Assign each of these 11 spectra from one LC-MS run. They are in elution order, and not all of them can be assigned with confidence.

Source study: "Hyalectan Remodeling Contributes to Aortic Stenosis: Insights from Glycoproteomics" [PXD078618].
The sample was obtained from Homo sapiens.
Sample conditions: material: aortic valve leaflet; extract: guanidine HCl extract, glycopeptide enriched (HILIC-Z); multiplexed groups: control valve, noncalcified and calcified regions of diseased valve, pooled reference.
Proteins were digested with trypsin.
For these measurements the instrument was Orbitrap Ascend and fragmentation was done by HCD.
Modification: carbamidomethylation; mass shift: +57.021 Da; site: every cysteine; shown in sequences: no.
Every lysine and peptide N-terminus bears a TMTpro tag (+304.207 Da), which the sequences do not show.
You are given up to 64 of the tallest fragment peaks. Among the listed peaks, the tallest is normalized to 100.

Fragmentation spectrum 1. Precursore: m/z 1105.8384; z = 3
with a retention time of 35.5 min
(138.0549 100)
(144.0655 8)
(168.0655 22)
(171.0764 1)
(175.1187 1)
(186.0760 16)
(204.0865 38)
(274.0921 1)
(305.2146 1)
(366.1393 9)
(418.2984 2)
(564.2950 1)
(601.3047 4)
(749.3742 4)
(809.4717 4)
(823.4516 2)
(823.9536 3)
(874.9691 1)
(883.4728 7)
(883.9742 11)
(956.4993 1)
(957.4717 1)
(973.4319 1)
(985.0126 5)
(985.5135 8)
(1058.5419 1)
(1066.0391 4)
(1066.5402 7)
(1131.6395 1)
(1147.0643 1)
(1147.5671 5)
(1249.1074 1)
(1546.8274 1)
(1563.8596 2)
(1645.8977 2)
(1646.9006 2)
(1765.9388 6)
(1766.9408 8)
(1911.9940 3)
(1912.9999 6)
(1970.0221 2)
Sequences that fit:
  LYLDHNNLTR plus an N-glycan near 1753 Da; its composition is open (90%)
Fragment matches: 175.1187 = y1 | 418.2984 = b1 | 809.4717 = b4 | 138.0549 = oxonium HexNAc fragment | 144.0655 = oxonium HexNAc fragment | 168.0655 = oxonium HexNAc-2H2O | 186.0760 = oxonium HexNAc-H2O | 204.0865 = oxonium HexNAc | 366.1393 = oxonium HexHexNAc | 883.4728 = Y1 2+ | 956.4993 = Y1+Fuc 2+ | 985.0126 = Y2 2+ | 1066.0391 = Y3 2+ | 1147.0643 = Y4 2+ | 1765.9388 = Y1 | 1911.9940 = Y1+Fuc | 305.2146 = whole tag | 883.9742 = Y1 2+ iso1 | 985.5135 = Y2 2+ iso1 | 1066.5402 = Y3 2+ iso1 | 1766.9408 = Y1 iso1 | 1912.9999 = Y1+Fuc iso1

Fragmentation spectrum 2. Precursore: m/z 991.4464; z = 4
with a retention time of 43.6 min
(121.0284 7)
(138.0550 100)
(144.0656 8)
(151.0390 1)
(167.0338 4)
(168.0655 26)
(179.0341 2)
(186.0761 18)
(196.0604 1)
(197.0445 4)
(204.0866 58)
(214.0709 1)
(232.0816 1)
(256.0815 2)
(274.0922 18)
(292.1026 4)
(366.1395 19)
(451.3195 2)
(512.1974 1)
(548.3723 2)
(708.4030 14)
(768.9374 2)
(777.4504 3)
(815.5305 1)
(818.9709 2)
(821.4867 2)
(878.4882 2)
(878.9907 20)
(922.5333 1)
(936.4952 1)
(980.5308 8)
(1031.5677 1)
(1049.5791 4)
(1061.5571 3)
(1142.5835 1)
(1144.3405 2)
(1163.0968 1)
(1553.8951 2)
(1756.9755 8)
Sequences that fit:
  GGNVTLPCK plus an N-glycan near 2409 Da; its composition is open (90%)
Fragment matches: 451.3195 = y1 | 708.4030 = y3 | 821.4867 = y4 | 922.5333 = y5 | 138.0550 = oxonium HexNAc fragment | 144.0656 = oxonium HexNAc fragment | 168.0655 = oxonium HexNAc-2H2O | 186.0761 = oxonium HexNAc-H2O | 204.0866 = oxonium HexNAc | 274.0922 = oxonium NeuAc-H2O | 292.1026 = oxonium NeuAc | 366.1395 = oxonium HexHexNAc | 512.1974 = oxonium HexHexNAcFuc | 777.4504 = Y0 2+ | 878.9907 = Y1 2+ | 980.5308 = Y2 2+ | 1061.5571 = Y3 2+ | 1142.5835 = Y4 2+ | 1553.8951 = Y0 | 1756.9755 = Y1

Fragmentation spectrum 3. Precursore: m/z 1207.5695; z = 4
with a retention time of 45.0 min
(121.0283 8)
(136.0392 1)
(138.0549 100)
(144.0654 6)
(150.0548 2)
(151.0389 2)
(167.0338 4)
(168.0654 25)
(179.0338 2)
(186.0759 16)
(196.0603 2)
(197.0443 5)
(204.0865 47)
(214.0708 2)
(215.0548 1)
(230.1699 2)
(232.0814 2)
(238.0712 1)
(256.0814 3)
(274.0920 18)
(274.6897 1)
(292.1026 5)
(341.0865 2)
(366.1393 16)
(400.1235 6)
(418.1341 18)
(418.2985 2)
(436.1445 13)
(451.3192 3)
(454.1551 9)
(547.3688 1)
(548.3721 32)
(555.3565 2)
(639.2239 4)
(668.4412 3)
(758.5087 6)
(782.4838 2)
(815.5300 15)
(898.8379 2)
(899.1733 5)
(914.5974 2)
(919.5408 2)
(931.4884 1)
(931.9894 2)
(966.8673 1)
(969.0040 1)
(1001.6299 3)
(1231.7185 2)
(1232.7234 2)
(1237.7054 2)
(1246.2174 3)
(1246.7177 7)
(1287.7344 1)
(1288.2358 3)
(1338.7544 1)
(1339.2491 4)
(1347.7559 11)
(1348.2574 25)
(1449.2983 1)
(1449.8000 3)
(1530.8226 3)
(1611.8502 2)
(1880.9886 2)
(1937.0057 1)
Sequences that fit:
  LHINHNNLTESVGPLPK with an N-glycan of about 2335 Da, composition not settled, taking the precursor as the M+1 isotope peak (90%)
Fragment matches: 451.3192 = y1 | 548.3721 = y2 | 274.6897 = y2 2+ | 758.5087 = y4 | 815.5300 = y5 | 914.5974 = y6 | 1001.6299 = y7 | 1231.7185 = y9 | 418.2985 = b1 | 555.3565 = b2 | 668.4412 = b3 | 782.4838 = b4 | 919.5408 = b5 | 138.0549 = oxonium HexNAc fragment | 144.0654 = oxonium HexNAc fragment | 168.0654 = oxonium HexNAc-2H2O | 186.0759 = oxonium HexNAc-H2O | 204.0865 = oxonium HexNAc | 366.1393 = oxonium HexHexNAc | 898.8379 = Y1 3+ | 1246.2174 = Y0 2+ | 1347.7559 = Y1 2+ | 1449.2983 = Y2 2+ | 899.1733 = Y1 3+ iso1 | 1232.7234 = y9 iso1 | 1246.7177 = Y0 2+ iso1 | 1348.2574 = Y1 2+ iso1 | 1449.8000 = Y2 2+ iso1

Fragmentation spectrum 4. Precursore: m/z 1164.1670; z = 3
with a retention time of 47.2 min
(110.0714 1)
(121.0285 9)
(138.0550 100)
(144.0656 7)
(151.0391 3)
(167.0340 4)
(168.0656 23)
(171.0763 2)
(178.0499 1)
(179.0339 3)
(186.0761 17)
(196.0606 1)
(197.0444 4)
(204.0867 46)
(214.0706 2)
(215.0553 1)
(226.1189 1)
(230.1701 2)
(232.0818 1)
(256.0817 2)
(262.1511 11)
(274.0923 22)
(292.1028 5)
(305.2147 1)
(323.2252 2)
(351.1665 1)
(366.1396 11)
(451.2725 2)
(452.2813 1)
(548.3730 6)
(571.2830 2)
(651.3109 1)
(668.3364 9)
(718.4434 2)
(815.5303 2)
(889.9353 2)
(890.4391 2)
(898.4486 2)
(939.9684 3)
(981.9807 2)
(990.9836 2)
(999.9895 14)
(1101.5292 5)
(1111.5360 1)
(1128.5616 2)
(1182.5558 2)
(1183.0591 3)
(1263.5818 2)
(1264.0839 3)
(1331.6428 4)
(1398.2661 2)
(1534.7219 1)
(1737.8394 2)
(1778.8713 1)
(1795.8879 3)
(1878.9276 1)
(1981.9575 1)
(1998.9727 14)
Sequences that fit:
  FENQTGFPPPDSR carrying about 1695 Da of N-glycan of unsettled composition (90%)
Fragment matches: 262.1511 = y2 | 571.2830 = y5 | 668.3364 = y6 | 1101.5292 = y10 | 452.2813 = b1 | 1128.5616 = b7 | 651.3109 = y6-NH3 | 1111.5360 = b7-NH3 | 138.0550 = oxonium HexNAc fragment | 144.0656 = oxonium HexNAc fragment | 168.0656 = oxonium HexNAc-2H2O | 186.0761 = oxonium HexNAc-H2O | 204.0867 = oxonium HexNAc | 274.0923 = oxonium NeuAc-H2O | 292.1028 = oxonium NeuAc | 366.1396 = oxonium HexHexNAc | 898.4486 = Y0 2+ | 999.9895 = Y1 2+ | 1182.5558 = Y3 2+ | 1263.5818 = Y4 2+ | 1795.8879 = Y0 | 1998.9727 = Y1 | 305.2147 = whole tag | 1183.0591 = Y3 2+ iso1 | 1264.0839 = Y4 2+ iso1

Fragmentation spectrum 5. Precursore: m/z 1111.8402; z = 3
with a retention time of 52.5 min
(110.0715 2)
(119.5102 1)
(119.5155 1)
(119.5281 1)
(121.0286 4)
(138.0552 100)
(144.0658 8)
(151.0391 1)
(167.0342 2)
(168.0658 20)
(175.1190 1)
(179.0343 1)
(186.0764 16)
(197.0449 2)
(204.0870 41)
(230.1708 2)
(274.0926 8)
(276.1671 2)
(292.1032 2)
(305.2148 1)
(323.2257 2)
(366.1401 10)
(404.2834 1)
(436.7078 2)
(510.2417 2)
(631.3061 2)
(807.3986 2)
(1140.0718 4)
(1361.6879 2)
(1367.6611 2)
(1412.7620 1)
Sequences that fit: unassigned

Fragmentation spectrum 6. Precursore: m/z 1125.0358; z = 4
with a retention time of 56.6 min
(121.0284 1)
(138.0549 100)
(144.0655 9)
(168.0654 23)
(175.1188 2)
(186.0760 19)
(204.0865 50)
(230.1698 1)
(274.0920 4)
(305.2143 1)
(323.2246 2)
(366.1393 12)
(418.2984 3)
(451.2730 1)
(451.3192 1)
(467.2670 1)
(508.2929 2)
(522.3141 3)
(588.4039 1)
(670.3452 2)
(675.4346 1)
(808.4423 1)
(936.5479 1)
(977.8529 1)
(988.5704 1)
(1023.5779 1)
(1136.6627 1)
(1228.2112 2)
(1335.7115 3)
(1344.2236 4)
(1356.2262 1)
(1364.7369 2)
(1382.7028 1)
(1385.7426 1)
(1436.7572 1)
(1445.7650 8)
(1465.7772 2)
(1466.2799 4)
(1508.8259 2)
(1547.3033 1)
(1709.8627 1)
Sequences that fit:
  LGLSFNSISAVDNGSLANTPHLR, glycosylated (about 1810 Da of glycan, composition uncertain) (90%)
Fragment matches: 175.1188 = y1 | 522.3141 = y4 | 808.4423 = y7 | 418.2984 = b1 | 588.4039 = b3 | 675.4346 = b4 | 936.5479 = b6 | 1023.5779 = b7 | 1136.6627 = b8 | 1508.8259 = b12 | 138.0549 = oxonium HexNAc fragment | 144.0655 = oxonium HexNAc fragment | 168.0654 = oxonium HexNAc-2H2O | 186.0760 = oxonium HexNAc-H2O | 204.0865 = oxonium HexNAc | 366.1393 = oxonium HexHexNAc | 1344.2236 = Y0 2+ | 1445.7650 = Y1 2+ | 1547.3033 = Y2 2+ | 305.2143 = whole tag

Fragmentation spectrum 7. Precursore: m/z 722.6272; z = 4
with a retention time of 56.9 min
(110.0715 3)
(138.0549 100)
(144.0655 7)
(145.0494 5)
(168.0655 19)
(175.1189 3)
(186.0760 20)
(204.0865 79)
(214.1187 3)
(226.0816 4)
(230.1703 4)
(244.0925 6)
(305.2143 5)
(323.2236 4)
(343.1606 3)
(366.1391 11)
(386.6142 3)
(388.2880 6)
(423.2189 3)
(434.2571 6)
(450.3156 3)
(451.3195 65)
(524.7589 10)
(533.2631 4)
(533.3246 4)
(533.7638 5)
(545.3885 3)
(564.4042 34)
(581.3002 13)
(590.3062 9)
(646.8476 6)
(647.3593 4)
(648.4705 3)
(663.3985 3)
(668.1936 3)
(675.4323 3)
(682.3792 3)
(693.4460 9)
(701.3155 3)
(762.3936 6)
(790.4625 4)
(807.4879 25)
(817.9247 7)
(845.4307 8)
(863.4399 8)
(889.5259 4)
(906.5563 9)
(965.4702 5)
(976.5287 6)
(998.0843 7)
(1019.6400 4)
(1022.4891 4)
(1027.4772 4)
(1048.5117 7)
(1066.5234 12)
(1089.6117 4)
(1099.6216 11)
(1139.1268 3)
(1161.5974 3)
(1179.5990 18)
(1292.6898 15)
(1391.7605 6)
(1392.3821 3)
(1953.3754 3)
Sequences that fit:
  EVN(HexNAc2Hex3)DTLLVNELK (90%)
PTMs: an N-glycan of composition HexNAc2Hex3 on N3
Elemental formula: C110[13C]14H209N19[15N]4O53
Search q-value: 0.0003
Organism: Homo sapiens
Fragment matches: 451.3195 = y1 | 564.4042 = y2 | 693.4460 = y3 | 807.4879 = y4 | 906.5563 = y5 | 1019.6400 = y6 | 434.2571 = b1 | 533.3246 = b2 | 762.3936 = b4 | 863.4399 = b5 | 976.5287 = b6 | 1089.6117 = b7 | 675.4323 = y3-H2O | 790.4625 = y4-NH3 | 889.5259 = y5-NH3 | 845.4307 = b5-H2O | 138.0549 = oxonium HexNAc fragment | 144.0655 = oxonium HexNAc fragment | 168.0655 = oxonium HexNAc-2H2O | 186.0760 = oxonium HexNAc-H2O | 204.0865 = oxonium HexNAc | 366.1391 = oxonium HexHexNAc | 998.0843 = Y0 2+ | 1099.6216 = Y1 2+ | 214.1187 = int VN | 226.0816 = int NE-H2O | 244.0925 = int NE | 343.1606 = int VNE | 305.2143 = whole tag

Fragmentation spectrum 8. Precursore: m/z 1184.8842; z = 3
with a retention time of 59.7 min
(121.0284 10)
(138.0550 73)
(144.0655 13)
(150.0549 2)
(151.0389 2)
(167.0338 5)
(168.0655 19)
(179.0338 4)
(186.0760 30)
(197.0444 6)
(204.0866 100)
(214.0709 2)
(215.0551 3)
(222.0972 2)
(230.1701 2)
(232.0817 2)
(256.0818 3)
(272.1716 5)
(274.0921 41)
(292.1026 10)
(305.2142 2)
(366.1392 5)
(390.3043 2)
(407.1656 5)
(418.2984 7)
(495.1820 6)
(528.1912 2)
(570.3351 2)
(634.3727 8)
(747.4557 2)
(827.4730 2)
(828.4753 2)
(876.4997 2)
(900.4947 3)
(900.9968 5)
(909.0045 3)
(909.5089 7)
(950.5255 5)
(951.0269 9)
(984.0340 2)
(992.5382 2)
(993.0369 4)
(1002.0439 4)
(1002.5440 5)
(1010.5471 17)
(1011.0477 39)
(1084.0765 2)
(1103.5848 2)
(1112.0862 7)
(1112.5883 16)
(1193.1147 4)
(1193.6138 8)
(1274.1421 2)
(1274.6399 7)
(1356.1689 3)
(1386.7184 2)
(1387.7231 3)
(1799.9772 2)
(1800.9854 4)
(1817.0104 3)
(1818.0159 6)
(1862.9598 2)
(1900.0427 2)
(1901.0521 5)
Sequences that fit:
  ITDIENGSLANIPR carrying about 1736 Da of N-glycan of unsettled composition (90%)
Fragment matches: 272.1716 = y2 | 570.3351 = y5 | 827.4730 = y8 | 418.2984 = b1 | 634.3727 = b3 | 747.4557 = b4 | 876.4997 = b5 | 390.3043 = a1 | 138.0550 = oxonium HexNAc fragment | 144.0655 = oxonium HexNAc fragment | 168.0655 = oxonium HexNAc-2H2O | 186.0760 = oxonium HexNAc-H2O | 204.0866 = oxonium HexNAc | 274.0921 = oxonium NeuAc-H2O | 292.1026 = oxonium NeuAc | 366.1392 = oxonium HexHexNAc | 528.1912 = oxonium Hex2HexNAc | 909.0045 = Y0 2+ | 1010.5471 = Y1 2+ | 1112.0862 = Y2 2+ | 1193.1147 = Y3 2+ | 1274.1421 = Y4 2+ | 1817.0104 = Y0 | 305.2142 = whole tag | 828.4753 = y8 iso1 | 909.5089 = Y0 2+ iso1 | 1011.0477 = Y1 2+ iso1 | 1112.5883 = Y2 2+ iso1 | 1193.6138 = Y3 2+ iso1

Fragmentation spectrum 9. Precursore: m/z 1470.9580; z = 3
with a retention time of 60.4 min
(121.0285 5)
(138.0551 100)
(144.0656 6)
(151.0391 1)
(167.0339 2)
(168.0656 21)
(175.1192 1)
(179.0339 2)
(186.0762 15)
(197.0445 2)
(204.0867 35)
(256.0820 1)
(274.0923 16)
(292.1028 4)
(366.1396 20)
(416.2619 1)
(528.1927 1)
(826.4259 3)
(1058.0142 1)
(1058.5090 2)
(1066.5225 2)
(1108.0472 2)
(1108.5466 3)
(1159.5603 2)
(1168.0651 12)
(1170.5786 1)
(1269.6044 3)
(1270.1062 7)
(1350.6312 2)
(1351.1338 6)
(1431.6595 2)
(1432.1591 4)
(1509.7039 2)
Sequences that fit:
  GTFTDCALAN(HexNAc5Hex6NeuAc1)MTEQIR (90%)
PTMs: an N-glycan of composition HexNAc5Hex6NeuAc1 on N10
Elemental formula: C170[13C]7H289N29[15N]2O93S2
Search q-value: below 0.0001
Organism: Homo sapiens
Fragment matches: 175.1192 = y1 | 416.2619 = y3 | 826.4259 = b5 | 1170.5786 = b8 | 1058.5090 = y9-NH3 | 138.0551 = oxonium HexNAc fragment | 144.0656 = oxonium HexNAc fragment | 168.0656 = oxonium HexNAc-2H2O | 186.0762 = oxonium HexNAc-H2O | 204.0867 = oxonium HexNAc | 274.0923 = oxonium NeuAc-H2O | 292.1028 = oxonium NeuAc | 366.1396 = oxonium HexHexNAc | 528.1927 = oxonium Hex2HexNAc | 1066.5225 = Y0 2+ | 1168.0651 = Y1 2+ | 1269.6044 = Y2 2+ | 1350.6312 = Y3 2+ | 1431.6595 = Y4 2+ | 1270.1062 = Y2 2+ iso1 | 1351.1338 = Y3 2+ iso1 | 1432.1591 = Y4 2+ iso1

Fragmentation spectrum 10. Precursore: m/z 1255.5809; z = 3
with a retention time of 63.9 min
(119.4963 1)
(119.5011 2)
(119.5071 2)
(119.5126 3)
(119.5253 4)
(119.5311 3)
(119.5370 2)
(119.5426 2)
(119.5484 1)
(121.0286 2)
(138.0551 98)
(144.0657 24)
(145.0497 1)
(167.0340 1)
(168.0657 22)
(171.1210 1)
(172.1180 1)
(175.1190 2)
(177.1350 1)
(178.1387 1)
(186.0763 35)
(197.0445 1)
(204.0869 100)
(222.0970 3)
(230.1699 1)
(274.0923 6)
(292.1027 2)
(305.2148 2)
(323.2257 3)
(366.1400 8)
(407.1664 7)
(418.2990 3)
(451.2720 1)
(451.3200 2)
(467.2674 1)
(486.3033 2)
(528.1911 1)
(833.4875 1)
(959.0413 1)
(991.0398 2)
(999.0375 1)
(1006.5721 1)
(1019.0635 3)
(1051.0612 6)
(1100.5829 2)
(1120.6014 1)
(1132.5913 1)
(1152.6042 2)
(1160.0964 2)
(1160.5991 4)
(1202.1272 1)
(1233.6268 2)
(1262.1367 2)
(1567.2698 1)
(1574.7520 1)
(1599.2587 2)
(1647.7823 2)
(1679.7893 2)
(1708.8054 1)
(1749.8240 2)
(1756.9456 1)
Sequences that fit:
  M(ox)IENGSLSFLPTLR plus an N-glycan near 1867 Da; its composition is open (90%)
Fragment matches: 175.1190 = y1 | 486.3033 = y4 | 833.4875 = y7 | 1152.6042 = b8 | 138.0551 = oxonium HexNAc fragment | 144.0657 = oxonium HexNAc fragment | 168.0657 = oxonium HexNAc-2H2O | 186.0763 = oxonium HexNAc-H2O | 204.0869 = oxonium HexNAc | 366.1400 = oxonium HexHexNAc | 528.1911 = oxonium Hex2HexNAc | 1051.0612 = Y1 2+ | 1233.6268 = Y3 2+ | 305.2148 = whole tag

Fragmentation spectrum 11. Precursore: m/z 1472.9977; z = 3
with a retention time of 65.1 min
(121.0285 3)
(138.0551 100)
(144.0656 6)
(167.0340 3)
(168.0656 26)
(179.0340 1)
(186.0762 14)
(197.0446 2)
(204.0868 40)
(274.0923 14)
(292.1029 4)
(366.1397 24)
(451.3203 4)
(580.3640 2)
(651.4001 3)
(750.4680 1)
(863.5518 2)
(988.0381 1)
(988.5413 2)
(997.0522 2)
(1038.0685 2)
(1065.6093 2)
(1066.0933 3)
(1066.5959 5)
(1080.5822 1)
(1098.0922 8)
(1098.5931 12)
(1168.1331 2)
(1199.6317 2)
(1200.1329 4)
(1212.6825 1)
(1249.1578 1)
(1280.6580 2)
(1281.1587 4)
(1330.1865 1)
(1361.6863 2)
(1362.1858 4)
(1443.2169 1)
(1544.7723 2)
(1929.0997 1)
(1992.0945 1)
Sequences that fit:
  NM(ox)TLFSDLVAEK carrying about 2425 Da of N-glycan of unsettled composition (90%)
Fragment matches: 451.3203 = y1 | 580.3640 = y2 | 651.4001 = y3 | 750.4680 = y4 | 863.5518 = y5 | 1065.6093 = y7 | 1212.6825 = y8 | 138.0551 = oxonium HexNAc fragment | 144.0656 = oxonium HexNAc fragment | 168.0656 = oxonium HexNAc-2H2O | 186.0762 = oxonium HexNAc-H2O | 204.0868 = oxonium HexNAc | 274.0923 = oxonium NeuAc-H2O | 292.1029 = oxonium NeuAc | 366.1397 = oxonium HexHexNAc | 1098.0922 = Y1 2+ | 1199.6317 = Y2 2+ | 1280.6580 = Y3 2+ | 1361.6863 = Y4 2+ | 1992.0945 = Y0 | 1098.5931 = Y1 2+ iso1 | 1200.1329 = Y2 2+ iso1 | 1281.1587 = Y3 2+ iso1 | 1362.1858 = Y4 2+ iso1